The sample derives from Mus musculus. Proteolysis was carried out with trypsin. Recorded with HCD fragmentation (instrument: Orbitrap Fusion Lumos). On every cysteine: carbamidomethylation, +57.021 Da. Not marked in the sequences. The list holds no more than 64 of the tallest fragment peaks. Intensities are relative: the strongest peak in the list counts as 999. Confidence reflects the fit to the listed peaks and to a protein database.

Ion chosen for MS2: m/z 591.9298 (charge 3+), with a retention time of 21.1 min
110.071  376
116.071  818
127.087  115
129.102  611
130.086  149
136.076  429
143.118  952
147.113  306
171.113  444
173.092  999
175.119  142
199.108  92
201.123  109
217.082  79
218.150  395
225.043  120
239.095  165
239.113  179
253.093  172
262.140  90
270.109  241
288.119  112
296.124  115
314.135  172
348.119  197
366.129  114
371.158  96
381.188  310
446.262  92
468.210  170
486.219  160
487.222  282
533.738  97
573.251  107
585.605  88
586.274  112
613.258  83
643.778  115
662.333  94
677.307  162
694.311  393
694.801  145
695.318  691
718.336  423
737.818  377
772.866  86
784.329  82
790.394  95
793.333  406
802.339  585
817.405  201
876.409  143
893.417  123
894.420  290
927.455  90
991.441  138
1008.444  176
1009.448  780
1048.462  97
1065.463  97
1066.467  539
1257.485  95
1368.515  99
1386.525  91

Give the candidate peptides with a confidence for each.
{"AVESTDEDHQTDLDAK": "confident"}

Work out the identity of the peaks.
110.07 (immonium H), 129.10 (y1-H2O), 130.09 (y1-NH3), 143.12 (a2), 147.11 (y1), 171.11 (b2), 201.12 (y2-NH3), 218.15 (y2), 446.26 (y4), 643.78 (y11++), 662.33 (y6), 737.82 (y13++), 790.39 (y7), 793.33 (y14-H2O++), 802.34 (y14++), 927.46 (y8)

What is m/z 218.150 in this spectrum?
m/z 218.150 is assigned as y2, that is, the last 2 residues (AK), charge 1+.